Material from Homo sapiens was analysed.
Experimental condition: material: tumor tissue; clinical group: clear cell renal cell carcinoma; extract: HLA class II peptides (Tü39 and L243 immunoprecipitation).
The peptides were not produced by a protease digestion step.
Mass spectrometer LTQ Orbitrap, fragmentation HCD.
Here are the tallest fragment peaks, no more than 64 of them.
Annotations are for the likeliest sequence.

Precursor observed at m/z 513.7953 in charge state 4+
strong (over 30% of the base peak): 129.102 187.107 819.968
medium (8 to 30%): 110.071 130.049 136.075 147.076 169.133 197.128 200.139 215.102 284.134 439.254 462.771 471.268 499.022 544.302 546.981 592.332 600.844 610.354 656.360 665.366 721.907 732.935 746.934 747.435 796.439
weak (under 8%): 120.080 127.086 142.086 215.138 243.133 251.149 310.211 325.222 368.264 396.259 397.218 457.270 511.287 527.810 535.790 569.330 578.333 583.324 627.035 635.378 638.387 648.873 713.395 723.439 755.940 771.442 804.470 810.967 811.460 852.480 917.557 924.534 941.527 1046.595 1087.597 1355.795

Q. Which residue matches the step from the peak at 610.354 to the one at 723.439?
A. With a residue mass of 113.084, leucine or isoleucine (L/I) matches the gap of 113.085.

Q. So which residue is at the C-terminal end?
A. Q, glutamine.

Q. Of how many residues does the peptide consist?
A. Residues: 18.

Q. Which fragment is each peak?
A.
immonium H: 110.07
y(1)-NH3+: 130.05
immonium Y: 136.08
y(1)+: 147.08
int. PV-CO: 169.13
a(2)+: 187.11
int. PV: 197.13
int. AK: 200.14
b(2)+: 215.10
int. IE-CO: 215.14
int. IE: 243.13
int. LH: 251.15
y(2)+: 284.13
int. PVI: 310.21
int. KPV: 325.22
int. VAKP: 396.26
y(3)+: 397.22
int. PVIE: 439.25
y(8)++: 462.77
b(5)+: 511.29
y(9)-NH3++: 535.79
y(9)++: 544.30
y(14)+++: 546.98
y(10)-NH3++: 592.33
y(10)++: 600.84
b(6)+: 610.35
y(11)-H2O++: 656.36
y(11)++: 665.37
y(12)-NH3++: 713.40
y(12)++: 721.91
b(7)+: 723.44
y(13)++: 771.44
y(7)+: 796.44
y(14)-H2O++: 810.97
y(14)-NH3++: 811.46
y(14)++: 819.97
b(8)+: 852.48
y(8)+: 924.53
y(9)+: 1087.60

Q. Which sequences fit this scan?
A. DVAKPVIELYKSRGVLHQ, 99%

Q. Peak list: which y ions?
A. y1, y2, y3, y7, y8, y9, y10, y11, y12, y13 and y14.

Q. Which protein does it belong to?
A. Adenylate kinase 4, mitochondrial (AK4, P27144), residues 176 to 193.

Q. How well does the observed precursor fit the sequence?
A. Taking 513.7955 as the calculated m/z, the error equals -0.3 ppm.

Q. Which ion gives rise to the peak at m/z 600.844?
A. m/z 600.844: y(10)++, the last 10 residues (LYKSRGVLHQ), charge 2+.